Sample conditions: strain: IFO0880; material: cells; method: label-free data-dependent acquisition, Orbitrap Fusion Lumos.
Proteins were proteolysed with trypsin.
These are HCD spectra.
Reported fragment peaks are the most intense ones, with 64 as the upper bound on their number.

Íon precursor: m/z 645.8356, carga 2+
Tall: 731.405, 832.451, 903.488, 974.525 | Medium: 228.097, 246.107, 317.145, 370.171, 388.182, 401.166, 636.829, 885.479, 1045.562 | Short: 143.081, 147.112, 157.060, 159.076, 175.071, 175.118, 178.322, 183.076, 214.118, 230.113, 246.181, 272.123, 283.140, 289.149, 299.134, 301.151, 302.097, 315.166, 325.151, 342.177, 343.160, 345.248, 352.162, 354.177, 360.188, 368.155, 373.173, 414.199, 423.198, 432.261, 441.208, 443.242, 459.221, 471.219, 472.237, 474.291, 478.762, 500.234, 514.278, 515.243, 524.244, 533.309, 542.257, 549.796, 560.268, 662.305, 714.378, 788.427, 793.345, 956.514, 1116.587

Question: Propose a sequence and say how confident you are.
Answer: SSAAAATPTTGSLR
ID confidence: 0.99

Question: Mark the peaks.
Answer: 175.12 [y1+] | 432.26 [y4+] | 533.31 [y5+] | 731.41 [y7+] | 832.45 [y8+] | 903.49 [y9+] | 974.53 [y10+] | 1045.56 [y11+] | 1116.59 [y12+] | 175.07 [b2+] | 246.11 [b3+] | 317.15 [b4+] | 388.18 [b5+] | 459.22 [b6+] | 560.27 [b7+] | 714.38 [y7-NH3+] | 885.48 [y9-H2O+] | 443.24 [y9-H2O++] | 956.51 [y10-H2O+] | 478.76 [y10-H2O++] | 514.28 [y11-H2O++] | 549.80 [y12-H2O++] | 157.06 [b2-H2O+] | 228.10 [b3-H2O+] | 299.13 [b4-H2O+] | 370.17 [b5-H2O+] | 441.21 [b6-H2O+] | 542.26 [b7-H2O+] | 289.15 [a4+] | 360.19 [a5+] | 636.83 [prec-H2O++] | 143.08 [int AA] | 159.08 [int SA] | 214.12 [int AAA] | 230.11 [int SAA] | 301.15 [int SAAA] | 315.17 [int AAAT]

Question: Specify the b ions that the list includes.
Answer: b2, b3, b4, b5, b6 and b7.

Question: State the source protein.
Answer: BY PROTMAP: gi|472587294|gb|EMS24793.1| Sec1 family protein [Rhodosporidium toruloides NP11] gi|647401221|emb|CDR47304.1| RHTO0S14e01970g1_1 [Rhodosporidium toruloides] (FGENESH: predicted gene_2.581, A0A0K3CEC5, Rhodotorula toruloides), residues 552 to 565.